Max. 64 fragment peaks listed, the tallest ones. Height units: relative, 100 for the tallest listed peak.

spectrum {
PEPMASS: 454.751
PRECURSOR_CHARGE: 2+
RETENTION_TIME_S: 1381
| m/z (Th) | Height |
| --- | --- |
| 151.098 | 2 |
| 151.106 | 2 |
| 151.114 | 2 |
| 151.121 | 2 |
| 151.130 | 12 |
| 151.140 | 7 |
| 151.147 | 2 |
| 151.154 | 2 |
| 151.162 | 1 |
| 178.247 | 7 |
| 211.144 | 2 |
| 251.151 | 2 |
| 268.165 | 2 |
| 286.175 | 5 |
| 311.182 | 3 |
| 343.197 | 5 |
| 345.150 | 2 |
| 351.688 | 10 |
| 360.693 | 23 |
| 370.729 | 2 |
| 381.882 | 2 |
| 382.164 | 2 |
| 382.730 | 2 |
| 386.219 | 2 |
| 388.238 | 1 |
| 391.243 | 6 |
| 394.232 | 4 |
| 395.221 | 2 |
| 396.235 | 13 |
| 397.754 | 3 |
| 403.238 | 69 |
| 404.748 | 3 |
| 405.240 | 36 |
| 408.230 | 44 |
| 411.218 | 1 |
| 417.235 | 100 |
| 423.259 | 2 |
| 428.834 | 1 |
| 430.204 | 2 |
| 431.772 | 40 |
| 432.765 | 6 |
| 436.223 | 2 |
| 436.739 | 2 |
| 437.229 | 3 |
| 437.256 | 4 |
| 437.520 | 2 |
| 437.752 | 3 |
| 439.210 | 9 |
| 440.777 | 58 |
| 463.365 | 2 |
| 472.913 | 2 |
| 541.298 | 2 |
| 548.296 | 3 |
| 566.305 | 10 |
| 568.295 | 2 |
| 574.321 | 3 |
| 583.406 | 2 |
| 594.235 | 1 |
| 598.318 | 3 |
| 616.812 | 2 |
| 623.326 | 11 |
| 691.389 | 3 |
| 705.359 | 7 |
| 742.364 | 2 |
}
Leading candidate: GPRGPTGPIG (prob. 99%)
PTMs: none
Formula: C39H65N13O12
Calculated monoisotopic mass: 907.4876 Da
Share of listed intensity explained: 39%
Backbone bonds with an ion: 6 of 9
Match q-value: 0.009
Species: Homo sapiens
Neutral mass: 907.487 Da
Peaks accounted for: 286.175: y3 +PIG; 343.197: y4 +G; 541.298: y6 +PT; 598.318: y7 +G; 311.182: b3 +GPR; 566.305: b6 +GPT; 623.326: b7 +G; 360.693: b8++ +P; 417.235: b9++ +I; 268.165: y3-H2O; 548.296: b6-H2O; 351.688: b8-H2O++; 408.230: b9-H2O++

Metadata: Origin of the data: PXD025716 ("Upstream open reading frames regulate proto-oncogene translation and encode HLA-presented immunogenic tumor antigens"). Species of origin: Homo sapiens. Enzyme: none (no digestion step). Precursor fragmentation: CID.